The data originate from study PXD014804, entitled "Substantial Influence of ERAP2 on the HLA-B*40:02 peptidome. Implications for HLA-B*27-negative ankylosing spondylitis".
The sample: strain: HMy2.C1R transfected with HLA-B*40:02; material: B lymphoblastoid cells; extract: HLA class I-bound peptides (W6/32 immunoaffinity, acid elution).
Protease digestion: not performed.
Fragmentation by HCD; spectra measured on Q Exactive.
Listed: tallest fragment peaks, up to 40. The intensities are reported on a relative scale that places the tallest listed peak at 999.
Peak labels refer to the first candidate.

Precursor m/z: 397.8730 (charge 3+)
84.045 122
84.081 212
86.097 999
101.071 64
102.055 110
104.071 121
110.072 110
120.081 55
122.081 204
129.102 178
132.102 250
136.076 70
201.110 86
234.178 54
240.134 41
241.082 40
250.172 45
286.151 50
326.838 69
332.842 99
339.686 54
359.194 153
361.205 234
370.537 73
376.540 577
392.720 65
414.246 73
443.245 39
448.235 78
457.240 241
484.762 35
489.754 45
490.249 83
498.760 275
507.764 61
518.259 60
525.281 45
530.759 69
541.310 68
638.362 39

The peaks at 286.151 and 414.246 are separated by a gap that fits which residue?
The separation is 128.095, consistent with lysine (K) at residue mass 128.095.

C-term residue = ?
Leucine or isoleucine, symbol L/I.

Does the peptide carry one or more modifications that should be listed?
Yes, this peptide carries oxidation on M8.

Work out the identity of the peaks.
[(86.097, "imm L/I"), (376.540, "prec-CH4SO 3+"), (132.102, "y1"), (457.240, "b7 2+"), (84.081, "imm K-NH3"), (84.045, "imm E-H2O"), (102.055, "imm E"), (448.235, "b7-H2O 2+"), (414.246, "b3"), (530.759, "b8 2+"), (392.720, "b6 2+"), (101.071, "imm Q"), (518.259, "y8 2+"), (286.151, "b2"), (638.362, "b5-NH3")]

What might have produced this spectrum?
REKLQEEM(ox)L
Chance of being right: 99%

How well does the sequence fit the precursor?
The deviation from the calculated m/z of 397.8728 is +0.5 ppm.

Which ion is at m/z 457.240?
Identity of m/z 457.240: b7 2+ - the first 7 residues (REKLQEE), charge 2+.

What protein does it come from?
Vimentin (VIM, P08670), residues 186 to 194.

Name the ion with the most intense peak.
It is imm L/I at m/z 86.097: the immonium ion of leucine or isoleucine.